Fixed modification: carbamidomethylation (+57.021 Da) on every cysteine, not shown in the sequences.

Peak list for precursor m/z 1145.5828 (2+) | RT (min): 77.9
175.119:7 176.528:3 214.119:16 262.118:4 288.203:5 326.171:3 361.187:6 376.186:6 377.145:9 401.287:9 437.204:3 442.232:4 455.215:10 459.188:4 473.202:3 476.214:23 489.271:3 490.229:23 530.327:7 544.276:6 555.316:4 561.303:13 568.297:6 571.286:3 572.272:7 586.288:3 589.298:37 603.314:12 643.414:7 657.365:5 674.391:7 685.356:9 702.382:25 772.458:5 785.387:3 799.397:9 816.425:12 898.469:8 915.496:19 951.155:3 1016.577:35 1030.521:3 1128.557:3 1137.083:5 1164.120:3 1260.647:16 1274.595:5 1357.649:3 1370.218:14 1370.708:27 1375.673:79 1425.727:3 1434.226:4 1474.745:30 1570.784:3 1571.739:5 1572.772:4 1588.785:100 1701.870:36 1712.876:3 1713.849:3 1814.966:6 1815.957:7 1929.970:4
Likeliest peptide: VNFDLINVDDEPFELELLR (high, 99%)
PTMs: none; Calculated mass: 2289.1529 Da; Mass error: -0.8 ppm; Explained intensity: 81%; Cleavages seen: 15 of 18; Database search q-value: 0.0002; Protein match: Pre-mRNA-splicing factor cwf3 (cwf3, Q9P7R9); Position in protein: 9-27; Species: Schizosaccharomyces pombe; Neutral mass: 2289.151 Da; Stretches of unproven order: V1-N2, D10-E11, P12-F13
Marked peaks:
* 1588.785 = y13
* 1375.673 = y11
* 589.298 = b5
* 1701.870 = y14
* 1016.577 = y8
* 1474.745 = y12
* 702.382 = b6
* 476.214 = b4
* 490.229 = int. NFDL
* 915.496 = b8
* 1260.647 = y10
* 214.119 = b2
* 561.303 = a5
* 816.425 = b7
* 377.145 = int. NFD
* 799.397 = b7-NH3
* 685.356 = b6-NH3
* 401.287 = y3
* 898.469 = b8-NH3
* 572.272 = b5-NH3
* 175.119 = y1
* 674.391 = a6
* 1815.957 = y15 M+1
* 643.414 = y5
* 530.327 = y4
* 361.187 = b3
* 1814.966 = y15
* 376.186 = int. FDL
* 772.458 = y6
* 288.203 = y2
* 1274.595 = b11
* 1929.970 = y16
* 262.118 = int. NF
* 459.188 = b4-NH3
* 442.232 = int. INVD
* 489.271 = int. FDLI
* 1570.784 = y13-H2O
* 571.286 = b5-H2O
* 1030.521 = b9

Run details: The sample was obtained from Schizosaccharomyces pombe. The proteins were cleaved with trypsin. The peptide ions were fragmented by HCD; the mass spectrometer was LTQ Orbitrap Elite.